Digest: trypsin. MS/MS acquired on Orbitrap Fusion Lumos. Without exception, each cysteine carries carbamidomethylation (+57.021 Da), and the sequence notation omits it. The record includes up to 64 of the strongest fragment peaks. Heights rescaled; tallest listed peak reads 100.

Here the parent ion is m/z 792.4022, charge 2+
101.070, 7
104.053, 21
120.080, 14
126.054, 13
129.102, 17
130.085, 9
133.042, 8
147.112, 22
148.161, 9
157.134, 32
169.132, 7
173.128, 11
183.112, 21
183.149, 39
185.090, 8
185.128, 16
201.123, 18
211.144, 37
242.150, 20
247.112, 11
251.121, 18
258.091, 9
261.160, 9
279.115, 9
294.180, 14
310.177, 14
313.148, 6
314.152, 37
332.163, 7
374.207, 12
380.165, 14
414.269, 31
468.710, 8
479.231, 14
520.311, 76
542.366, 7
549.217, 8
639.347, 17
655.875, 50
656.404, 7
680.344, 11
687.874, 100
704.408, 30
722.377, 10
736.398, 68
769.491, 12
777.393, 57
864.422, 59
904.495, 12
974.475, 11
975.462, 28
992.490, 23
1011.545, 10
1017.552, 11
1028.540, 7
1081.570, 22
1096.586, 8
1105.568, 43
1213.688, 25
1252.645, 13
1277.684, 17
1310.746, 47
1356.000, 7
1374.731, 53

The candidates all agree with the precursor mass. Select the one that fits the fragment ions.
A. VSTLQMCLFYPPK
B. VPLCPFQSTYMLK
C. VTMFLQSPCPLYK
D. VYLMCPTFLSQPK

C, namely VTMFLQSPCPLYK. The b and y ion matches total 1 for A, 1 for B, 12 for C and 1 for D.

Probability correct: 0.99
Peaks accounted for:
y1 147.11
y2 310.18
y4 520.31
y5 680.34
y6 777.39
y7 864.42
y8 992.49
y9 1105.57
y10 1252.65
b2 201.12
b3 332.16
b4 479.23
y1-H2O 129.10
y1-NH3 130.09
y8-H2O 974.48
y8-NH3 975.46
b2-H2O 183.11
b3-H2O 314.15
a2 173.13
int QSP 313.15
int PLY 374.21
int TMF 380.17
Q immonium 101.07
M immonium 104.05
F immonium 120.08
C(cam) immonium 133.04